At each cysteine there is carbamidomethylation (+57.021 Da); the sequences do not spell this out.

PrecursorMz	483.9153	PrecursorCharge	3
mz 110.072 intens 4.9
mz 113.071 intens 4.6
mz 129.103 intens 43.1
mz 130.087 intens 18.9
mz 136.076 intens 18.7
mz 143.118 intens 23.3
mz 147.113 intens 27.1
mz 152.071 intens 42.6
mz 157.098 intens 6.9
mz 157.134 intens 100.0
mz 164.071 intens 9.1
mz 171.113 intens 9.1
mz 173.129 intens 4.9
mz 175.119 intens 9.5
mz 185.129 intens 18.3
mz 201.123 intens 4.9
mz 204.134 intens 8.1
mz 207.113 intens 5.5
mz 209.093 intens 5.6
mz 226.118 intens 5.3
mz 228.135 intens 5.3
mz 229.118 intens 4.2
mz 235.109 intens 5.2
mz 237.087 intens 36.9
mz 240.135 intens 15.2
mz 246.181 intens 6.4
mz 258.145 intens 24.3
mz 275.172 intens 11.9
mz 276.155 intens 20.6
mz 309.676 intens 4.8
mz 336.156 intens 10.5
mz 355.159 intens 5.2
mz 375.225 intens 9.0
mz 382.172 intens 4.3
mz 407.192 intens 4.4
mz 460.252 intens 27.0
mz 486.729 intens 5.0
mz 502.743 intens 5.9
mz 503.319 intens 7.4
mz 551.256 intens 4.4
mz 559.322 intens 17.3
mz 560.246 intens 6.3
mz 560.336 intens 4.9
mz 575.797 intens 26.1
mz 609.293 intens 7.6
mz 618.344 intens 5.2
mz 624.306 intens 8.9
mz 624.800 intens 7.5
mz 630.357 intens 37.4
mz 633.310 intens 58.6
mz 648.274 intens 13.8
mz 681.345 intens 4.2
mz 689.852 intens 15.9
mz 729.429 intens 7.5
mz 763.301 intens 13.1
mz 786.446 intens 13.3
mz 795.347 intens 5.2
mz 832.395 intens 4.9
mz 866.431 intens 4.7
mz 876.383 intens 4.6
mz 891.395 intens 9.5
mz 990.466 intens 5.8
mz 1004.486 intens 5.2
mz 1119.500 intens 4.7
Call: ALDNRFDDKVEK 0.99
PTMs: none
Molecular formula: C62H100N18O22
Precursor mass error: -1.3 ppm
Explained intensity: 47%
Backbone bonds with an ion: 8 of 11
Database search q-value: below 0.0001
Species: Paracoccus denitrificans
Neutral mass: 1448.724 Da
Order not shown by the fragments: N4-D7
Assignments:
y1: 147.113
y2: 276.155
y3: 375.225
y4: 503.319
y5: 618.344
y5²⁺: 309.676
y9²⁺: 575.797
y10²⁺: 633.310
y11²⁺: 689.852
b2: 185.129
b7: 832.395
y1-H2O: 129.103
y1-NH3: 130.087
y2-H2O: 258.145
y10-H2O²⁺: 624.306
y10-NH3²⁺: 624.800
y11-NH3²⁺: 681.345
a2: 157.134
int. LD-CO: 201.123
int. LD: 229.118

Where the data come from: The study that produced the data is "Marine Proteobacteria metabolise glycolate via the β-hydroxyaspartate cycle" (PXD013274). This sample is of Paracoccus denitrificans PD1222 origin. Sample details: strain: PD1222; material: cells; time: mid-exponential phase; extract: SDS lysate, tryptic peptides (SP3). Peptides were generated by digestion with trypsin. Instrument of acquisition: Q Exactive.